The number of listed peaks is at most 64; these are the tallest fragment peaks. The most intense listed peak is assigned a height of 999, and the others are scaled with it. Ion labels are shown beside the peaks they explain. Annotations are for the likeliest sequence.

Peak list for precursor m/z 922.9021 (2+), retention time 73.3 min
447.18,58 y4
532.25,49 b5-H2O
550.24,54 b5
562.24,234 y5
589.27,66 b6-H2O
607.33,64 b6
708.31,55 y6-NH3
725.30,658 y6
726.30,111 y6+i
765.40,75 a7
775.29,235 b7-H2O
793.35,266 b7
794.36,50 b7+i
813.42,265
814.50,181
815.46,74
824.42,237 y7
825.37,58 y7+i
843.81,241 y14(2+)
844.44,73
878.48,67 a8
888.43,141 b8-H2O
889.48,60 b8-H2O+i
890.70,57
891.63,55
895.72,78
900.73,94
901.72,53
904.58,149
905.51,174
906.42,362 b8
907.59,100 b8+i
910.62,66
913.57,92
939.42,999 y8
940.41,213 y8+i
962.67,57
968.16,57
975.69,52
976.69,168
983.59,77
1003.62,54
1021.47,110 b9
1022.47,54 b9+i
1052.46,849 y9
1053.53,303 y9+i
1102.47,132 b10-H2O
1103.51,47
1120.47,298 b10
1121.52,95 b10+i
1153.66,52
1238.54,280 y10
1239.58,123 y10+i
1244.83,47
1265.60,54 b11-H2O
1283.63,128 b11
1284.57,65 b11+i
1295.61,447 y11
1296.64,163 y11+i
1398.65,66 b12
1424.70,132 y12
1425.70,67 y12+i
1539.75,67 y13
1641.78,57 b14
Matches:
#1 SAFDEGWIDVYDNEGK [99%]
Modifications: none; Calculated mass: 1843.7901 Da; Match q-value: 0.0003; Source protein: Oligopeptidase F (CD630_32690, Q180B4); Residues: 339-354; Taxon: Clostridioides difficile; Order not fixed by the main ion series: S1-A2, N13-E14, G15-K16

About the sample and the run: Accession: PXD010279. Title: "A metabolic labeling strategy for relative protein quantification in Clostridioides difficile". The sample was prepared from Clostridioides difficile 630. Digestion: trypsin. Acquisition: CID on LTQ Orbitrap Velos. Fragment m/z values are accurate only to about 0.5.